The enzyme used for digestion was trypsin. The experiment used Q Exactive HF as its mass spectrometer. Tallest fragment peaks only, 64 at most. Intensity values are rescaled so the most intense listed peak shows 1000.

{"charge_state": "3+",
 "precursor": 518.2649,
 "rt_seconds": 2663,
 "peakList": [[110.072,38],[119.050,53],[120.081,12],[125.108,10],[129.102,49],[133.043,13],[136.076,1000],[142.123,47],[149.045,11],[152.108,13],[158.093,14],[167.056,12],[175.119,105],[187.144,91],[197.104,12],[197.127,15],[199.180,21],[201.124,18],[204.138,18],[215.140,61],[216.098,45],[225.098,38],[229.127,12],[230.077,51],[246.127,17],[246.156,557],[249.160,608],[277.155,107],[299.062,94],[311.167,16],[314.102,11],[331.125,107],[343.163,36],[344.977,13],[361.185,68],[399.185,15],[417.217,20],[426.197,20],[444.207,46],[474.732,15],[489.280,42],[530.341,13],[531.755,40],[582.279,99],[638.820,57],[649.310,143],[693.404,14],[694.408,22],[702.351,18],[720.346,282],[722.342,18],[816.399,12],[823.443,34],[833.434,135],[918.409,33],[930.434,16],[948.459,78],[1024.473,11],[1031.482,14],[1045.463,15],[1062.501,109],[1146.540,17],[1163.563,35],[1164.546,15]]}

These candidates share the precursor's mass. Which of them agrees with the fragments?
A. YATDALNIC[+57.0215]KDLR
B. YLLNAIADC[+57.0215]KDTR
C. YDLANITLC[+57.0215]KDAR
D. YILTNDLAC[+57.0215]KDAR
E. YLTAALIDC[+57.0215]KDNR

The answer is D, YILTNDLAC[+57.0215]KDAR.

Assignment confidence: almost certain
Ion assignments: y1 175.119, y2 246.156, y3 361.185, y4 489.280, y5 649.310, y7 2+ 417.217, y8 948.459, y8 2+ 474.732, y9 1062.501, y9 2+ 531.755, y10 2+ 582.279, y11 2+ 638.820, b2 277.155, b7 833.434, y1-NH3 158.093, y2-NH3 229.127, y9-NH3 1045.463, b6-H2O 702.351, a2 249.160, internal LT-CO 187.144, internal LT-H2O 197.127, internal LT 215.140, internal TN 216.098, internal ND 230.077, internal TND 331.125, internal NDL 343.163, internal LTND 444.207, imm. C(cam) 133.043, imm. Y 136.076